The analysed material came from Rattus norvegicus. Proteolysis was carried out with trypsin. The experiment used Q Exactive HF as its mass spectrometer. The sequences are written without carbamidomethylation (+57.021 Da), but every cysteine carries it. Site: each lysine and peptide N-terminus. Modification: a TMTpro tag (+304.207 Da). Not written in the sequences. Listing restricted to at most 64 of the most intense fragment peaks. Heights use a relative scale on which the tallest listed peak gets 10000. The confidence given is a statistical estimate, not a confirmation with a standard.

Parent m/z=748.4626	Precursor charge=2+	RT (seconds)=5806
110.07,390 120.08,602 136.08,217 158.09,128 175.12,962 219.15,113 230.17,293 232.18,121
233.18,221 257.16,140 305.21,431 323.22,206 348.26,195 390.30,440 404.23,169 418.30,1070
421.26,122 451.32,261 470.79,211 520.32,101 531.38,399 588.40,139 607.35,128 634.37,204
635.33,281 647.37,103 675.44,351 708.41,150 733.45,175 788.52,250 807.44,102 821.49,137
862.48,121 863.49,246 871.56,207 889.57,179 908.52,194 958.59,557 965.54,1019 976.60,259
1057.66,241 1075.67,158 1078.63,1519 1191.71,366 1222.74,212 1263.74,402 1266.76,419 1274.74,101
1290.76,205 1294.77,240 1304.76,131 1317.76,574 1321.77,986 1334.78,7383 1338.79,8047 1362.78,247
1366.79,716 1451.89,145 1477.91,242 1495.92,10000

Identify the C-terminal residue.
Residue: arginine (R).

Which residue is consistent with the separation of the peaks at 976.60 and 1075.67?
The match is valine (V): gap 99.07, residue mass 99.07.

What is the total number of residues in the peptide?
11 residues long.

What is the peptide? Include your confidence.
LLGSLTSVFVR (very high)

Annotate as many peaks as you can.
{"175.12": "y(1)", "421.26": "y(3)", "520.32": "y(4)", "607.35": "y(5)", "708.41": "y(6)", "821.49": "y(7)", "908.52": "y(8)", "965.54": "y(9)", "1078.63": "y(10)", "418.30": "b(1)", "531.38": "b(2)", "588.40": "b(3)", "675.44": "b(4)", "788.52": "b(5)", "889.57": "b(6)", "976.60": "b(7)", "1075.67": "b(8)", "1222.74": "b(9)", "158.09": "y(1)-NH3", "257.16": "y(2)-NH3", "404.23": "y(3)-NH3", "871.56": "b(6)-H2O", "958.59": "b(7)-H2O", "1057.66": "b(8)-H2O", "390.30": "a(1)", "1495.92": "precursor", "120.08": "imm(F)", "305.21": "cleaved tag"}